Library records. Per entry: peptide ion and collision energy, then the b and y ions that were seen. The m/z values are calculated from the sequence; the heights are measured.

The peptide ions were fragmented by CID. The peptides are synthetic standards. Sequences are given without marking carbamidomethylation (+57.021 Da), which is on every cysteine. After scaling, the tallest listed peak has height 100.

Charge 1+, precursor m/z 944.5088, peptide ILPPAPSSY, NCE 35
453.20=2 = y4
492.32=2 = b5
621.29=1 = y6
718.34=100 = y7
763.43=2 = b8

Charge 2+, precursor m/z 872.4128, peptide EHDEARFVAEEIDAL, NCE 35
382.14=3 = b3
431.25=3 = y4
443.20=3 = b7++
492.73=3 = b8++
511.18=3 = b4
528.25=1 = b9++
560.29=4 = y5
582.22=3 = b5
592.77=4 = b10++
657.29=28 = b11++
689.34=3 = y6
713.83=21 = b12++
738.32=3 = b6
739.36=3 = y13++
760.37=5 = y7
771.35=51 = b13++
806.87=100 = b14++
885.38=1 = b7
984.45=15 = b8
1055.49=9 = b9
1162.61=3 = y10
1184.53=13 = b10
1233.65=3 = y11
1313.58=8 = b11
1362.69=1 = y12
1426.66=3 = b12
1477.72=4 = y13

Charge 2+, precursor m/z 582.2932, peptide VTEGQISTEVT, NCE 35
201.12=2 = b2
219.13=7 = y2
330.17=4 = b3
348.18=4 = y3
449.22=15 = y4
515.25=28 = b5
536.26=87 = y5
628.33=100 = b6
649.34=30 = y6
715.36=14 = b7
816.41=7 = b8
834.42=3 = y8
945.45=37 = b9
1044.52=48 = b10

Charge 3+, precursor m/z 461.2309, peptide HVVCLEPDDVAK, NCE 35
248.62=5 = b4++
305.16=27 = b5++
322.67=49 = y6++
336.20=3 = b3
369.68=88 = b6++
387.19=2 = y7++
443.73=2 = y8++
496.23=29 = b4
609.32=22 = b5
644.33=100 = y6
738.36=19 = b6
773.37=5 = y7

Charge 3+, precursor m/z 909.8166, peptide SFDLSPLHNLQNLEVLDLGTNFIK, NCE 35
260.20=2 = y2
407.27=11 = y3
463.22=1 = b4
506.25=1 = b9++
510.79=1 = y9++
521.31=15 = y4
550.25=3 = b5
560.32=1 = y10++
562.79=2 = b10++
622.36=29 = y5
624.85=4 = y11++
626.82=6 = b11++
647.30=1 = b6
679.38=79 = y6
681.39=12 = y12++
683.84=13 = b12++
738.41=3 = y13++
740.38=31 = b13++
760.39=3 = b7
792.46=30 = y7
802.44=4 = y14++
804.90=53 = b14++
854.44=91 = b15++
858.98=3 = y15++
968.49=69 = b17++
984.53=2 = y17++
1011.49=4 = b9
1020.57=52 = y9
1025.04=100 = b18++
1041.07=6 = y18++
1053.55=39 = b19++
1089.60=12 = y19++
1104.07=28 = b20++
1119.64=32 = y10
1124.57=9 = b10
1133.12=11 = y20++
1161.09=19 = b21++
1189.66=3 = y21++
1234.63=31 = b22++
1247.17=5 = y22++
1248.68=23 = y11
1252.63=5 = b11
1291.17=77 = b23++
1320.71=2 = y23++
1361.77=2 = y12
1366.68=2 = b12
1475.81=2 = y13
1479.76=3 = b13
1608.80=1 = b14